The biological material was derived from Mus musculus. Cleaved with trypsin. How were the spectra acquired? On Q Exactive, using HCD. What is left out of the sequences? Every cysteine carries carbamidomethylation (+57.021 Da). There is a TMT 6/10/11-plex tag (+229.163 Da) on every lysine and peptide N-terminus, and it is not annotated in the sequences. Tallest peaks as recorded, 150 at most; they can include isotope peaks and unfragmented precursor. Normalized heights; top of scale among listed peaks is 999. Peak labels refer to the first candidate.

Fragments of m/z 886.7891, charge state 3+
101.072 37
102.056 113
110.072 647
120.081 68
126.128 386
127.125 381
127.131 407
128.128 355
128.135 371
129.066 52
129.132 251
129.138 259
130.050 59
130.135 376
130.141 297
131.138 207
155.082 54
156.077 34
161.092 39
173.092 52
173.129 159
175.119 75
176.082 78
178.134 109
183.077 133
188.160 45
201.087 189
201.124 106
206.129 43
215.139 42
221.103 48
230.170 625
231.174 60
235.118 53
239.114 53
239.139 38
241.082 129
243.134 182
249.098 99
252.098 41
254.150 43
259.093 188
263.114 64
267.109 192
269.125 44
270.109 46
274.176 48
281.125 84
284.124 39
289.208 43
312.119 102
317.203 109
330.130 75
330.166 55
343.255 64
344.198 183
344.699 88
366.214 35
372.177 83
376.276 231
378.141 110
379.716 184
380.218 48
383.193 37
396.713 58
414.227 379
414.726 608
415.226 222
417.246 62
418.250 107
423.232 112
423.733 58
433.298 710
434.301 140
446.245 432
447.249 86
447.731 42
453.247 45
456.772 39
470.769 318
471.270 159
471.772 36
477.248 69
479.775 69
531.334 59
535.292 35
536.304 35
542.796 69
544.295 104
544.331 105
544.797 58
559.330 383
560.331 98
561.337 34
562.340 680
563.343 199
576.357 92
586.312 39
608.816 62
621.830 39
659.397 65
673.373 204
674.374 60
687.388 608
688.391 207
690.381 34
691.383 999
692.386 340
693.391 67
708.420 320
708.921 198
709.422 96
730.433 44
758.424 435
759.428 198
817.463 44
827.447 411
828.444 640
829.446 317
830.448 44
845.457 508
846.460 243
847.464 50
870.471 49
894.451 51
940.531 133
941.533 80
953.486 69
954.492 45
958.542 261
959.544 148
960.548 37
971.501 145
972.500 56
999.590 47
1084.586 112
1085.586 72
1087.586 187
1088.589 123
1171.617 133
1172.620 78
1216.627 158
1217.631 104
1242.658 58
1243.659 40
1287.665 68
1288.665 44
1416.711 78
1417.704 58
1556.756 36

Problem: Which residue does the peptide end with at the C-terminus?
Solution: Lysine, written K.

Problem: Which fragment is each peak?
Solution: 376.28 (y1 +K), 433.30 (y2 +G), 562.34 (y3 +E), 691.38 (y4 +E), 828.44 (y5 +H), 414.73 (y5^2+), 971.50 (y6 +E[Methyl]), 1084.59 (y7 +L), 542.80 (y7^2+), 1171.62 (y8 +S), 586.31 (y8^2+), 1242.66 (y9 +A), 621.83 (y9^2+), 317.20 (b1 +S), 446.25 (b2 +E), 559.33 (b3 +L), 687.39 (b4 +Q), 758.42 (b5 +A), 845.46 (b6 +S), 958.54 (b7 +L), 1087.59 (b8 +E), 1216.63 (b9 +E), 1287.67 (b10 +A), 1416.71 (b11 +E), 544.33 (y3-H2O), 673.37 (y4-H2O), 953.49 (y6-H2O), 477.25 (y6-H2O^2+), 827.45 (b6-H2O), 940.53 (b7-H2O), 1556.76 (b13-H2O), 289.21 (a1), 418.25 (a2), 531.33 (a3), 659.40 (a4), 730.43 (a5), 817.46 (a6), 173.09 (int(EA-CO)), 173.13 (int(SL-CO)), 183.08 (int(EA-H2O)), 201.09 (int(EA)), 201.12 (int(SL)), 215.14 (int(EL-CO)), 239.11 (int(HE-CO)), 241.08 (int(EE-H2O)), 243.13 (int(EL)), 249.10 (int(HE-H2O)), 259.09 (int(EE)), 263.11 (int(E[Methyl]H-H2O)), 267.11 (int(HE)), 281.13 (int(E[Methyl]H)), 312.12 (int(EEA-H2O)), 330.13 (int(EEA)), 330.17 (int(SLE)), 372.18 (int(LEE)), 101.07 (imm Q), 102.06 (imm E), 110.07 (imm H), 230.17 (tag ion), 126.13 (tag reporter), 127.13 (tag reporter), 127.13 (tag reporter), 128.13 (tag reporter), 128.14 (tag reporter), 129.13 (tag reporter), 129.14 (tag reporter), 130.14 (tag reporter), 130.14 (tag reporter), 131.14 (tag reporter), 231.17 (tag ion isotope), 415.23 (y5^2+ isotope), 434.30 (y2 isotope), 447.25 (b2 isotope), 560.33 (b3 isotope), 561.34 (b3 2nd isotope), 563.34 (y3 isotope), 674.37 (y4-H2O isotope), 688.39 (b4 isotope), 692.39 (y4 isotope), 693.39 (y4 2nd isotope), 759.43 (b5 isotope), 829.45 (y5 isotope), 830.45 (y5 2nd isotope), 846.46 (b6 isotope), 847.46 (b6 2nd isotope), 941.53 (b7-H2O isotope), 954.49 (y6-H2O isotope), 959.54 (b7 isotope), 960.55 (b7 2nd isotope), 972.50 (y6 isotope), 1085.59 (y7 isotope), 1088.59 (b8 isotope), 1172.62 (y8 isotope), 1217.63 (b9 isotope), 1243.66 (y9 isotope), 1288.67 (b10 isotope), 1417.70 (b11 isotope)

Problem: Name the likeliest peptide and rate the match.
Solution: SELQASLEEAEASLE[Methyl]HEEGK, probable, 90%

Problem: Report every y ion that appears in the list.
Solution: y1, y2, y3, y4, y5, y6, y7, y8 and y9.

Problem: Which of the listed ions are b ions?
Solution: b1, b2, b3, b4, b5, b6, b7, b8, b9, b10 and b11.